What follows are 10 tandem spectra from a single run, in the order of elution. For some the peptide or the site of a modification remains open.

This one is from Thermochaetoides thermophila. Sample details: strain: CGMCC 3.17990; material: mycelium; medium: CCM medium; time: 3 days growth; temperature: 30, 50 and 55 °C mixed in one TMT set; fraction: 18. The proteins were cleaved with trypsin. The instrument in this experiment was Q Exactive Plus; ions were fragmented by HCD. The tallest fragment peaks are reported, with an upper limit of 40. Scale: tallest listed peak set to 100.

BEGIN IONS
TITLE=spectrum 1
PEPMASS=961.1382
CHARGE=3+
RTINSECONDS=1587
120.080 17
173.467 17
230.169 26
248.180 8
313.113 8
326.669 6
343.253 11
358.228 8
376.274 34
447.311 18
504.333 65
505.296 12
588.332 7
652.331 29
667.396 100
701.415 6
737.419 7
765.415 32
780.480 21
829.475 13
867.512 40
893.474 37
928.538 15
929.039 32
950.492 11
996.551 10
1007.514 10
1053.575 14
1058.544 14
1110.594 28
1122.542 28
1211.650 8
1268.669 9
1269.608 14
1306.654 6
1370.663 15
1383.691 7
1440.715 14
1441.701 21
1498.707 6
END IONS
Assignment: (tmt)-QFM(ox)IQGGDFTAGN(deam)GTGGESIYGAK(tmt) - 0.90
Error: -2.7 ppm; Protein's organism: Chaetomium thermophilum; Order taken from the database: none
Fragment ions:
ion	m/z
y1	376.274
y2	447.311
y3	504.333
y4	667.396
y5	780.480
y6	867.512
y7	996.551
y8	1053.575
y9	1110.594
y10	1211.650
y11	1268.669
y12	1383.691
y13	1440.715
b1	358.228
b2	505.296
b3	652.331
b4	765.415
b5	893.474
b6	950.492
b7	1007.514
b8	1122.542
b9	1269.608
b10	1370.663
b11	1441.701
b12	1498.707
b3-CH4SO	588.332
b4-CH4SO	701.415
b5-CH4SO	829.475
b8-CH4SO	1058.544
b10-CH4SO	1306.654
a4	737.419
immonium F	120.080
tag ion	230.169

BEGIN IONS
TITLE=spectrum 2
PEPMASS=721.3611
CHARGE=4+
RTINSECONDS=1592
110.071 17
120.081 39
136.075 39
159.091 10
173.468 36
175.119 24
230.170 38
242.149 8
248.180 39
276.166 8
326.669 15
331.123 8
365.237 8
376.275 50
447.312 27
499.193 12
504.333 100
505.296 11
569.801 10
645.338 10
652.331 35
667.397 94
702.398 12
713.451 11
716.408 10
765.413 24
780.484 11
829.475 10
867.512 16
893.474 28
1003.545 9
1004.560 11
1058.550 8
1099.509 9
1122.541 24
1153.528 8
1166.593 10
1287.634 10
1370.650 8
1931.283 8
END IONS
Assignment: (tmt)-QFM(ox)IQGGDFTAGNGTGGESIYGAK(tmt) as its M+2 isotope - 0.90 or (tmt)-QFM(ox)IQGGDFTAGN(deam)GTGGESIYGAK(tmt) as its M+1 isotope - 0.10
Protein's organism: Chaetomium thermophilum; Order taken from the database: Q1-F2, G6-D8, F9-T10, A11-E18
Fragment ions, taking the likeliest candidate:
ion	m/z
y1	376.275
y2	447.312
y3	504.333
y4	667.397
y5	780.484
y6	867.512
b2	505.296
b3	652.331
b4	765.413
b5	893.474
b8	1122.541
b10	1370.650
b5-CH4SO	829.475
b8-CH4SO	1058.550
IQ internal	242.149
GGES internal	331.123
immonium F	120.081
immonium Y	136.075
tag ion	230.170

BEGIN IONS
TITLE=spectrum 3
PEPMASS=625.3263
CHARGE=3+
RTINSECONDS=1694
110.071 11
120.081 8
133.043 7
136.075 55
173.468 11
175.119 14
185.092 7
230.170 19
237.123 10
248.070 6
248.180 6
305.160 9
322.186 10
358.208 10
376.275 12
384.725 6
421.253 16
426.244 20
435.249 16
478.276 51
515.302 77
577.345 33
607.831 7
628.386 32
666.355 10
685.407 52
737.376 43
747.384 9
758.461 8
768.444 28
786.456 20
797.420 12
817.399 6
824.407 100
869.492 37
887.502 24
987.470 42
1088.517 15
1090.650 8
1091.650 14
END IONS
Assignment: (tmt)-GIDLGTTYSC(cam)VGVFR - 0.99
Error: -1.9 ppm; Protein's organism: Chaetomium thermophilum; Order taken from the database: G1-D3
Fragment ions:
ion	m/z
y1	175.119
y2	322.186
y3	421.253
y4	478.276
y5	577.345
y6	737.376
y7	824.407
y8	987.470
y9	1088.517
b3	515.302
b4	628.386
b5	685.407
b6	786.456
b7	887.502
y2-NH3	305.160
b6-H2O	768.444
b7-H2O	869.492
a6	758.461
SC(cam) internal	248.070
immonium F	120.081
immonium C(cam)	133.043
immonium Y	136.075
tag ion	230.170

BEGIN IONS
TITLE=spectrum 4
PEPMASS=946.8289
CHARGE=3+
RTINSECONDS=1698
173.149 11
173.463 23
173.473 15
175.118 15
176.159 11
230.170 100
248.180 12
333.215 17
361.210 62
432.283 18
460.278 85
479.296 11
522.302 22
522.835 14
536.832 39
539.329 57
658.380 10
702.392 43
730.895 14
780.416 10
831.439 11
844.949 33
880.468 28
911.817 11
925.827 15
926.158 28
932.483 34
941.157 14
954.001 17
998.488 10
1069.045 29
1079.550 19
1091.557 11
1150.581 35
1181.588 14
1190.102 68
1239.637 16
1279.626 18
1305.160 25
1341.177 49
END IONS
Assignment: (tmt)-MVPTK(tmt)PM(cam)C(cam)VEAFTEYPPLGR - 0.70 or another sequence or form - 0.30
Fragment ions:
ion	m/z
y1	175.118
y5	539.329
y6	702.392
y7	831.439
y8	932.483
y9	1079.550
y10	1150.581
y11	1279.626
y18²⁺	1190.102
y19²⁺	1239.637
b1	361.210
b2	460.278
b4	658.380
b8²⁺	730.895
b10²⁺	844.949
b11²⁺	880.468
b12²⁺	954.001
b14²⁺	1069.045
y5-NH3	522.302
y18-NH3²⁺	1181.588
a1	333.215
a2	432.283
parent-NH3³⁺	941.157
tag ion	230.170

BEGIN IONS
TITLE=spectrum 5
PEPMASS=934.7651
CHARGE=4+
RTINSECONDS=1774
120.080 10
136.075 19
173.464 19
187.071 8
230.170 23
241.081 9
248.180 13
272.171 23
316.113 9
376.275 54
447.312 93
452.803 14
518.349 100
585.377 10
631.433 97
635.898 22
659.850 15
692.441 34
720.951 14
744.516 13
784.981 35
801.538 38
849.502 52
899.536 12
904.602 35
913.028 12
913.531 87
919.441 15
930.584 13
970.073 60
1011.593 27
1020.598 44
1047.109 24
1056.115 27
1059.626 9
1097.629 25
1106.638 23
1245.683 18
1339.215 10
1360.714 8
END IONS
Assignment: (tmt)-VAFK(tmt)PPATIGQEQLTATYDGEEEGILAAK(tmt) as its M+1 isotope - 0.99
Protein's organism: Chaetomium thermophilum; Order taken from the database: V1-K4, P5-A7, G20-E21
Fragment ions:
ion	m/z
y1	376.275
y2	447.312
y3	518.349
y4	631.433
y5	744.516
y6	801.538
y7	930.584
y8	1059.626
y10	1245.683
y11	1360.714
b4	904.602
b4²⁺	452.803
b7²⁺	585.377
b8²⁺	635.898
b9²⁺	692.441
b10²⁺	720.951
b11²⁺	784.981
b12²⁺	849.502
b13²⁺	913.531
b14²⁺	970.073
b15²⁺	1020.598
b16²⁺	1056.115
b17²⁺	1106.638
b15-H2O²⁺	1011.593
b16-H2O²⁺	1047.109
b17-H2O²⁺	1097.629
GE internal	187.071
GEE internal	316.113
immonium F	120.080
immonium Y	136.075
tag ion	230.170

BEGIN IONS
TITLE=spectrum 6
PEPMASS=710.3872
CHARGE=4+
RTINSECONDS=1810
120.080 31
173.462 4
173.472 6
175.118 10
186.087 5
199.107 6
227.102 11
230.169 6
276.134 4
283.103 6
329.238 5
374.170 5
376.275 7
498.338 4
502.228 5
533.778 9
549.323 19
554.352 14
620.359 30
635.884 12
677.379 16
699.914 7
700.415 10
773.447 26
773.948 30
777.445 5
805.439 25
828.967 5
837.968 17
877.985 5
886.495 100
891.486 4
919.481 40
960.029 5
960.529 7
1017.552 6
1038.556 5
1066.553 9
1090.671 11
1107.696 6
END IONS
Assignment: (tmt)-VGYAGQNFPEFQYPSIVGRPILR as its M+1 isotope - 0.99
Protein's organism: Chaetomium thermophilum; Order taken from the database: G2-Y3, P14-R19, P20-L22
Fragment ions:
ion	m/z
y1	175.118
y4	498.338
y10	1107.696
y10²⁺	554.352
y11²⁺	635.884
y12²⁺	699.914
y13²⁺	773.447
y14²⁺	837.968
y15²⁺	886.495
y16²⁺	960.029
b1	329.238
b3	549.323
b4	620.359
b5	677.379
b6	805.439
b7	919.481
b8	1066.553
y10-NH3	1090.671
y14-H2O²⁺	828.967
y15-NH3²⁺	877.985
a6	777.445
a7	891.486
a8	1038.556
GQ internal	186.087
PE-CO internal	199.107
PE internal	227.102
FQ internal	276.134
FPE internal	374.170
PEFQ internal	502.228
immonium F	120.080
tag ion	230.169
y12²⁺ isotope	700.415
y13²⁺ isotope	773.948
y16²⁺ isotope	960.529

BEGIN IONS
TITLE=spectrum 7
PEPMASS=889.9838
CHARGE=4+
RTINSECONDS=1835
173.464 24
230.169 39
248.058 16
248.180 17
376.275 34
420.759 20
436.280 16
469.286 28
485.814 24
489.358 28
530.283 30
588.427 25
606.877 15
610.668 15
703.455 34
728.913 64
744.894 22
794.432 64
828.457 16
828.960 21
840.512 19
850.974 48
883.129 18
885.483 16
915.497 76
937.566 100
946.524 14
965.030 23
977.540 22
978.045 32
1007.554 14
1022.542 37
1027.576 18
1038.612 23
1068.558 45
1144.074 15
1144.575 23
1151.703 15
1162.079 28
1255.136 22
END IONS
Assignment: (tmt)-K(tmt)HFVLEEDMLEVDC(cam)TVLTPHDVLK(tmt) as its M+2 isotope - 0.99
Protein's organism: Chaetomium thermophilum; Order taken from the database: K1-F3, L5-E6, E7-D8, C14-V16
Fragment ions:
ion	m/z
y1	376.275
y2	489.358
y3	588.427
y4	703.455
y5	840.512
y5²⁺	420.759
y6	937.566
y6²⁺	469.286
y7	1038.612
y8	1151.703
b3²⁺	436.280
b4²⁺	485.814
b6²⁺	606.877
b8²⁺	728.913
b9²⁺	794.432
b10²⁺	850.974
b11²⁺	915.497
b11³⁺	610.668
b12²⁺	965.030
b13²⁺	1022.542
b15-H2O²⁺	1144.074
b15-NH3²⁺	1144.575
tag ion	230.169

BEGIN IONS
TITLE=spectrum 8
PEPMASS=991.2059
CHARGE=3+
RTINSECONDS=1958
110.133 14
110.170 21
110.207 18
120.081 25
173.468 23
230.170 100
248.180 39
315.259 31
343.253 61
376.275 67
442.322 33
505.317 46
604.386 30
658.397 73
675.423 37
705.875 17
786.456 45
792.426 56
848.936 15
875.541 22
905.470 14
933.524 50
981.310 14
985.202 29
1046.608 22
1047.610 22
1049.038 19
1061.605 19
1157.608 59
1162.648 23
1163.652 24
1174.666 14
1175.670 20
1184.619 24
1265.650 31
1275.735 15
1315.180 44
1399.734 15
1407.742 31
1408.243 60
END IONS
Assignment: (tmt)-IVTDGAFLQVDQSAITGESLAVEK(tmt) and a sodium ion in place of a proton (+21.982 Da), position not fixed by the fragments - 0.90
Protein's organism: Chaetomium thermophilum
Fragment ions:
ion	m/z
y1	376.275
y2	505.317
y3	604.386
y4	675.423
y6	875.541
y8	1061.605
y9	1162.648
y10	1275.735
y20²⁺	1157.608
y22²⁺	1265.650
y23²⁺	1315.180
b1	343.253
b2	442.322
b4	658.397
b6	786.456
b7	933.524
b8	1046.608
b9	1174.666
a1	315.259
parent-H2O³⁺	985.202
immonium F	120.081
tag ion	230.170
b8 isotope	1047.610
y9 isotope	1163.652
b9 isotope	1175.670

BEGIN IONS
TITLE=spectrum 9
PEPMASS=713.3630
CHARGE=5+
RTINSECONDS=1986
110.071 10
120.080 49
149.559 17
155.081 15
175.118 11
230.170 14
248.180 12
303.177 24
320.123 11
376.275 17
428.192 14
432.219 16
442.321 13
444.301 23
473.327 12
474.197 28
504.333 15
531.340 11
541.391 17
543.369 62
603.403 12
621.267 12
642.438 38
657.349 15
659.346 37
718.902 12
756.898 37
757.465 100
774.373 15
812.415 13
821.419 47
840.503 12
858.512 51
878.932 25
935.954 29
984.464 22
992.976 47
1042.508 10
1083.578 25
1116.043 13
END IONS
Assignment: (tmt)-LTVVDTPGFGDFVNNDESWRPIVDNIEQR as its M+1 isotope - 0.99
Protein's organism: Chaetomium thermophilum; Order taken from the database: L1-T2, P7-D11, S18-R20, P21-V23, N25-I26
Fragment ions:
ion	m/z
y1	175.118
y2	303.177
y3	432.219
y5	659.346
y6	774.373
y9	1083.578
y12²⁺	756.898
y13²⁺	821.419
y14²⁺	878.932
y15²⁺	935.954
y16²⁺	992.976
y17²⁺	1042.508
y18²⁺	1116.043
b2	444.301
b3	543.369
b4	642.438
b5	757.465
b6	858.512
y13-H2O²⁺	812.415
y16-NH3²⁺	984.464
b6-H2O	840.503
PG internal	155.081
FGD internal	320.123
PGFGD internal	474.197
PGFGDF internal	621.267
immonium F	120.080
tag ion	230.170

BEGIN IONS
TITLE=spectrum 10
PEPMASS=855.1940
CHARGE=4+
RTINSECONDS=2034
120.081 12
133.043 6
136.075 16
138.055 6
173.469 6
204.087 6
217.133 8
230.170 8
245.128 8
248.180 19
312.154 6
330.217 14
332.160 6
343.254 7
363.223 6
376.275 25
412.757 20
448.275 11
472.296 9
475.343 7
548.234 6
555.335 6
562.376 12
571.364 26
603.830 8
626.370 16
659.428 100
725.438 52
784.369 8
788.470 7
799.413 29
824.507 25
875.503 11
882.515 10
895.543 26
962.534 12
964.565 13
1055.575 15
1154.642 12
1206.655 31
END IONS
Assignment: (tmt)-LPDAVVAC(cam)VGGGSNAVGM(ox)FYPFSSEPSVK(tmt) as its M+1 isotope - 0.90
Protein's organism: Chaetomium thermophilum; Order taken from the database: P2-D3, G10-Y20, P21-F22
Fragment ions:
ion	m/z
y1	376.275
y2	475.343
y3	562.376
y4	659.428
y4²⁺	330.217
y5	788.470
y6	875.503
y7	962.534
y9	1206.655
y9²⁺	603.830
b1	343.254
b3	555.335
b4	626.370
b5	725.438
b6	824.507
b7	895.543
b8	1055.575
b9	1154.642
PF-CO internal	217.133
PF internal	245.128
PFS internal	332.160
PFSSE internal	548.234
immonium F	120.081
immonium C(cam)	133.043
immonium Y	136.075
tag ion	230.170